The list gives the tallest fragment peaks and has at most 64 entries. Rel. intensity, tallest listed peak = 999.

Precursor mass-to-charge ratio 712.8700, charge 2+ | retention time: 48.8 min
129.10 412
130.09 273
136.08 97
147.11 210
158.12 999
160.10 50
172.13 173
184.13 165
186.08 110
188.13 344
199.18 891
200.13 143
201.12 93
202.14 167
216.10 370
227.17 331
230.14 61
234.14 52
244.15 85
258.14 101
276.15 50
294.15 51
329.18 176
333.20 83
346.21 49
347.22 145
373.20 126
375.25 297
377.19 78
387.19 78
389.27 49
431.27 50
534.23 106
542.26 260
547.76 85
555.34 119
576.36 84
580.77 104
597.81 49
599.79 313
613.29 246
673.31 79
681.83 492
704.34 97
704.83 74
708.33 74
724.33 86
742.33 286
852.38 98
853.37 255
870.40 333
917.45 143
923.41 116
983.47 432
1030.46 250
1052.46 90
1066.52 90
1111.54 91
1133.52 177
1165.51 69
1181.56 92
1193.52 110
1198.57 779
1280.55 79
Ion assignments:
y1-H2O: 129.10
y1-NH3: 130.09
y1: 147.11
a2: 199.18
IS internal: 201.12
SQ internal: 216.10
b2: 227.17
y2-H2O: 258.14
y2: 276.15
y3-H2O: 387.19
y4: 542.26
y9-NH3^2+: 547.76
b5: 555.34
y10^2+: 599.79
y5: 613.29
y6-H2O: 724.33
y6: 742.33
y7-H2O: 852.38
y7-NH3: 853.37
y7: 870.40
y8: 983.47
y9: 1111.54
y10: 1198.57
Best match: IISQLQEAHEEK (0.99)
Error: -3.7 ppm
Explained intensity: 51%
Source protein: EF-hand calcium-binding domain-containing protein 4B (CRACR2A, Q9BSW2)
Position in protein: 204-215
Taxon: Homo sapiens
Precursor neutral mass: 1423.725 Da

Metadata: Origin (species): Homo sapiens. enzyme=trypsin. MS2 fragmentation method: HCD.